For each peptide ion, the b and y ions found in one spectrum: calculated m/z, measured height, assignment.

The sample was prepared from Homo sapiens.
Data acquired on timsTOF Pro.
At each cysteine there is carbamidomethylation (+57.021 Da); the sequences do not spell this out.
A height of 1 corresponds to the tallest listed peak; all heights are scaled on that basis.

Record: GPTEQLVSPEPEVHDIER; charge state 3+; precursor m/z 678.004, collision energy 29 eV
256.129	0.16 = b3+
304.162	0.30 = y2+
335.169	0.16 = y5++
384.704	0.27 = y6++
385.172	0.27 = b4+
417.246	0.15 = y3+
497.751	0.59 = y8++
513.230	0.14 = b5+
532.273	0.25 = y4+
562.273	0.18 = y9++
610.799	1.00 = y10++
626.314	0.34 = b6+
654.315	0.76 = y11++
669.331	0.32 = y5+
703.849	0.56 = y12++
725.383	0.30 = b7+
750.870	0.13 = b14++
760.391	0.31 = y13++
768.400	0.10 = y6+
808.384	0.10 = b15++
812.415	0.20 = b8+
824.420	0.27 = y14++
888.942	0.19 = y15++
897.442	0.08 = y7+
909.468	0.02 = b9+
929.447	0.14 = b17++
939.466	0.19 = y16++
994.495	0.37 = y8+
1038.510	0.22 = b10+
1123.538	0.03 = y9+
1220.591	0.22 = y10+
1264.606	0.06 = b12+
1307.623	0.10 = y11+

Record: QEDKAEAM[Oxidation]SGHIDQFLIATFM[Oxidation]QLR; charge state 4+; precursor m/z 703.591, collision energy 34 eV
288.203	0.60 = y2+
406.210	0.47 = y6++
416.262	0.18 = y3+
441.729	0.32 = y7++
498.271	0.34 = y8++
501.230	0.36 = b4+
563.297	0.71 = y4+
600.751	0.42 = b11++
657.293	0.34 = b12++
701.310	0.34 = b6+
710.365	0.46 = y5+
714.807	0.25 = b13++
772.347	0.53 = b7+
778.836	0.61 = b14++
811.413	0.51 = y6+
852.370	1.00 = b15++
882.450	0.62 = y7+
908.912	0.54 = b16++
919.383	0.30 = b8+
965.454	0.23 = b17++
995.534	0.33 = y8+
1000.973	0.26 = b18++
1108.618	0.37 = y9+
1200.495	0.25 = b11+
1313.579	0.22 = b12+

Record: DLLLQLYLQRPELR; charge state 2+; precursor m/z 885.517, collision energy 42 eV
229.118	0.42 = b2+
288.203	0.76 = y2+
342.202	1.00 = b3+
455.286	0.40 = b4+
514.298	0.38 = y4+
583.345	0.18 = b5+
696.429	0.48 = b6+
1074.605	0.08 = y8+
1187.690	0.32 = y9+
1256.736	0.18 = b10+

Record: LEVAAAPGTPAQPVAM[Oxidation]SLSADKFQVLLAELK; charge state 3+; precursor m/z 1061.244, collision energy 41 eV
243.134	0.13 = b2+
260.197	0.19 = y2+
342.202	0.14 = b3+
389.239	0.28 = y3+
413.239	0.19 = b4+
457.289	0.22 = y8++
460.277	0.22 = y4+
484.277	0.32 = b5+
555.314	1.00 = b6+
573.361	0.13 = y5+
594.871	0.10 = y10++
652.366	0.38 = b7+
652.385	0.18 = y11++
686.445	0.19 = y6+
709.388	0.09 = b8+
810.436	0.11 = b9+
1038.574	0.17 = y19++
1061.546	0.08 = b22++
1186.648	0.16 = y22++
1237.172	0.11 = y23++
1265.683	0.19 = y24++
1305.186	0.04 = b26++
1314.209	0.45 = y25++
1349.728	0.30 = y26++
1385.246	0.18 = y27++
1420.765	0.12 = y28++

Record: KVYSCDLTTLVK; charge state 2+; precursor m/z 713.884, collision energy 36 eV
246.181	0.70 = y2+
359.265	0.31 = y3+
391.234	0.38 = b3+
460.313	1.00 = y4+
561.361	0.87 = y5+
638.297	0.11 = b5+
674.445	0.64 = y6+
753.324	0.29 = b6+
789.472	0.27 = y7+
866.408	0.51 = b7+
949.502	0.56 = y8+
967.455	0.12 = b8+
1036.534	0.76 = y9+
1068.503	0.51 = b9+
1181.587	0.44 = b10+
1199.598	0.37 = y10+
1280.656	0.39 = b11+
1298.666	0.36 = y11+

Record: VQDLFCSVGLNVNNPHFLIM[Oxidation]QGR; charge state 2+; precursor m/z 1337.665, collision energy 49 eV
360.199	0.28 = y3+
507.234	0.39 = y4+
733.403	0.90 = y6+
763.344	0.14 = b6+
850.376	0.14 = b7+
1228.625	0.13 = y10+
1233.593	0.63 = b11+
1342.668	0.49 = y11+
1560.748	1.00 = b14+

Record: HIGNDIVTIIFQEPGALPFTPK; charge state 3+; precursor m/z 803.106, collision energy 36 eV
251.150	0.56 = b2+
345.213	0.69 = y3+
375.201	0.88 = b7++
422.215	0.37 = b4+
425.725	0.45 = b8++
464.269	0.37 = y9++
482.267	0.79 = b9++
528.790	0.63 = y10++
537.242	0.46 = b5+
538.809	0.59 = b10++
589.334	0.52 = y5+
612.343	0.09 = b11++
650.326	0.45 = b6+
702.419	0.59 = y6+
740.893	0.35 = b13++
749.394	0.10 = b7+
773.456	0.08 = y7+
789.420	0.78 = b14++
830.477	0.53 = y8+
850.442	0.36 = b8+
927.530	0.95 = y9+
958.517	0.28 = b18++
963.526	0.86 = b9+
1056.572	0.18 = y10+
1076.610	1.00 = b10+
1184.631	0.38 = y11+
1223.678	0.30 = b11+
1331.699	0.10 = y12+
1480.779	0.17 = b13+

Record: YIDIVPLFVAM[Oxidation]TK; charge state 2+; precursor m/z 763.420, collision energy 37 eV
392.182	1.00 = b3+
466.233	0.35 = y4+
505.266	0.78 = b4+
565.301	0.77 = y5+
604.334	0.56 = b5+
712.370	0.28 = y6+
825.454	0.46 = y7+
922.507	0.50 = y8+
1021.575	0.55 = y9+
1134.659	0.32 = y10+
1249.686	0.52 = y11+

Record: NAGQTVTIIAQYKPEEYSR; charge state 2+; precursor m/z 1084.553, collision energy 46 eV
262.151	1.00 = y2+
371.167	0.39 = b4+
425.214	0.95 = y3+
472.215	0.59 = b5+
554.257	0.60 = y4+
571.283	0.67 = b6+
672.331	0.59 = b7+
683.299	0.28 = y5+
780.352	0.60 = y6+
785.415	0.12 = b8+
898.499	0.57 = b9+
908.447	0.28 = y7+
1071.510	0.59 = y8+
1097.595	0.11 = b11+
1199.569	0.30 = y9+
1260.658	0.58 = b12+
1270.606	0.11 = y10+
1383.690	0.73 = y11+

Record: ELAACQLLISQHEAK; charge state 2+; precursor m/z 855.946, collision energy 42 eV
218.150	0.28 = y2+
243.134	0.05 = b2+
314.171	0.23 = b3+
347.193	0.28 = y3+
385.208	0.19 = b4+
484.251	0.33 = y4+
545.239	0.10 = b5+
612.310	0.48 = y5+
673.297	0.43 = b6+
699.342	1.00 = y6+
786.381	0.34 = b7+
812.426	0.66 = y7+
899.466	0.17 = b8+
925.510	0.64 = y8+
1012.550	0.09 = b9+
1038.594	0.18 = y9+
1099.582	0.13 = b10+
1166.653	0.22 = y10+
1326.683	0.18 = y11+
1364.699	0.29 = b12+
1397.721	0.10 = y12+
1468.758	0.04 = y13+